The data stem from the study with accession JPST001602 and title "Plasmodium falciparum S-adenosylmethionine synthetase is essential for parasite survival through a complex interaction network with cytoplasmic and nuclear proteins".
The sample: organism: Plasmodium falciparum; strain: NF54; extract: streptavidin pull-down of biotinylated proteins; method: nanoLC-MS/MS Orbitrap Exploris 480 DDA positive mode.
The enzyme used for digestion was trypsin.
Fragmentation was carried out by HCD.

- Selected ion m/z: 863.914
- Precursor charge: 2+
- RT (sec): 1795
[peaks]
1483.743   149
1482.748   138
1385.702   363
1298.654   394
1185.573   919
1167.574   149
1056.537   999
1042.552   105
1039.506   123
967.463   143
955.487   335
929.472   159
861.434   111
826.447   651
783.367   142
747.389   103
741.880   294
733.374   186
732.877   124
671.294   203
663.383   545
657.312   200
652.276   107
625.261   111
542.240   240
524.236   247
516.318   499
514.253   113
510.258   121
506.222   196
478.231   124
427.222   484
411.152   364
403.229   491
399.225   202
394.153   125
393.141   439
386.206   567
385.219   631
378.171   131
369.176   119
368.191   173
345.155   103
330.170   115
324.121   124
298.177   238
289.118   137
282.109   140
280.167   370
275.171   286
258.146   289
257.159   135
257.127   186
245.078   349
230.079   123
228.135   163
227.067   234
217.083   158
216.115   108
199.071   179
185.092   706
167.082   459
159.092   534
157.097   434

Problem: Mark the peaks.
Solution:
m/z 1056.537: y8
m/z 1185.573: y9
m/z 185.092: int. PS
m/z 826.447: y6
m/z 385.219: y3-H2O
m/z 386.206: y3-NH3
m/z 663.383: y5
m/z 516.318: y4
m/z 403.229: y3
m/z 427.222: int. PSLE
m/z 167.082: int. PS-H2O
m/z 157.097: int. PS-CO
m/z 1298.654: y10
m/z 280.167: int. PSL-H2O
m/z 411.152: b4-H2O
m/z 1385.702: y11
m/z 245.078: b2
m/z 955.487: y7
m/z 741.880: y12^2
m/z 258.146: y2-NH3
m/z 275.171: y2
m/z 524.236: b5-H2O
m/z 542.240: b5
m/z 298.177: int. PSL
m/z 227.067: b2-H2O
m/z 671.294: b6
m/z 657.312: int. PSLETE
m/z 733.374: y12-NH3^2
m/z 257.127: int. QQ
m/z 217.083: a2
m/z 1167.574: y9-H2O
m/z 1483.743: y12 13C
m/z 1482.748: y12
m/z 257.159: y2-H2O
m/z 324.121: b3-H2O
m/z 732.877: y12-H2O^2
m/z 1039.506: y8-NH3
m/z 514.253: a5

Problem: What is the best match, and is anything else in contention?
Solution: EDPSLETEYFIQQK (prob. 99%)